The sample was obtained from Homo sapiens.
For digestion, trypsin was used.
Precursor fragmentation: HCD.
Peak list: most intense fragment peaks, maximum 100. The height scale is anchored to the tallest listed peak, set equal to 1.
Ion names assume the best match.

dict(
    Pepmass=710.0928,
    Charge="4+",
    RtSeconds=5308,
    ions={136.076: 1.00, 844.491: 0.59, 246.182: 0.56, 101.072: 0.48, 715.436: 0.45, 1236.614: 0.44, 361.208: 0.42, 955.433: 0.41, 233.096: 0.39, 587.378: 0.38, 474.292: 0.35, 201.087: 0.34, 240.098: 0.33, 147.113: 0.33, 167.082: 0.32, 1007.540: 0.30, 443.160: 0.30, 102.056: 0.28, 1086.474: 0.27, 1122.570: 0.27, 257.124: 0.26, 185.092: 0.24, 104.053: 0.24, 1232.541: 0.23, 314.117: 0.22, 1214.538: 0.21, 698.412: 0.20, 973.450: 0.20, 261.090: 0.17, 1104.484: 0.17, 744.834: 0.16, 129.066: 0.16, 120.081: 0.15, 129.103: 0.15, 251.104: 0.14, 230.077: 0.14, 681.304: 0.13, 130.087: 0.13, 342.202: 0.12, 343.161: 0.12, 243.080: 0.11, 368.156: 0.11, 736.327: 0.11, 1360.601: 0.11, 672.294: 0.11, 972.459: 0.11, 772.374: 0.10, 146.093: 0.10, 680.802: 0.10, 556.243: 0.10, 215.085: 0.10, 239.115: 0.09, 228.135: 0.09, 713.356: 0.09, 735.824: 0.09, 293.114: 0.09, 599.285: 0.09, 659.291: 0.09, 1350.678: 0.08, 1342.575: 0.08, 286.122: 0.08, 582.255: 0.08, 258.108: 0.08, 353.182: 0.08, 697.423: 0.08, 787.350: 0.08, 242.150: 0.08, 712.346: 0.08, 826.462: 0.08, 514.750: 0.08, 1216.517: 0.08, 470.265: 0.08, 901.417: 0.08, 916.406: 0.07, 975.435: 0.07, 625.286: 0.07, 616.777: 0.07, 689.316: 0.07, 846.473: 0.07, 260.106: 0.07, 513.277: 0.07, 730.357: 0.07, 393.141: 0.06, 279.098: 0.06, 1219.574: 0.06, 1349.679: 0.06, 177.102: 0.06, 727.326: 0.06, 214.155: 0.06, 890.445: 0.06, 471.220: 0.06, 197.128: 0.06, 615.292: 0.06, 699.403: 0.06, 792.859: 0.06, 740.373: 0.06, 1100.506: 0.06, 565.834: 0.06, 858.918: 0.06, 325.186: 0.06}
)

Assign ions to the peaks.
101.07	imm. Q
102.06	a1
104.05	imm. M
129.10	y1-H2O
130.09	y1-NH3
136.08	imm. Y
147.11	y1
201.09	int. AE
214.16	int. QL-CO
228.14	int. LN
230.08	int. ND
233.10	a2
240.10	int. EQ-H2O
242.15	int. QL
243.08	b2-H2O
246.18	y2
251.10	int. DY-CO
257.12	int. QQ
258.11	int. EQ
260.11	int. QM
261.09	b2
279.10	int. DY
293.11	int. YE
314.12	b3-H2O
342.20	int. LLD
343.16	int. LND
361.21	y3
393.14	int. NDY
443.16	b4-H2O
470.27	int. QLLD
471.22	int. QLND
474.29	y4
513.28	int. IRDQ
556.24	b5-H2O
587.38	y5
616.78	b10(2+)
672.29	b11-NH3(2+)
680.80	b11(2+)
681.30	b11(2+) M+1
697.42	y6-H2O
698.41	y6-NH3
712.35	b6-H2O
715.44	y6
730.36	b6
735.82	b12-H2O(2+)
736.33	b12-NH3(2+)
744.83	b12(2+)
792.86	b13-NH3(2+)
826.46	y7-H2O
955.43	b8-H2O
973.45	b8
1007.54	y8
1086.47	b9-H2O
1104.48	b9
1122.57	y9
1214.54	b10-H2O
1232.54	b10
1236.61	y10
1360.60	b11

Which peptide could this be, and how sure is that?
EMAEIRDQMQQQLNDYEQLLDVK
Certainty: 0.99
Competing matches: nothing close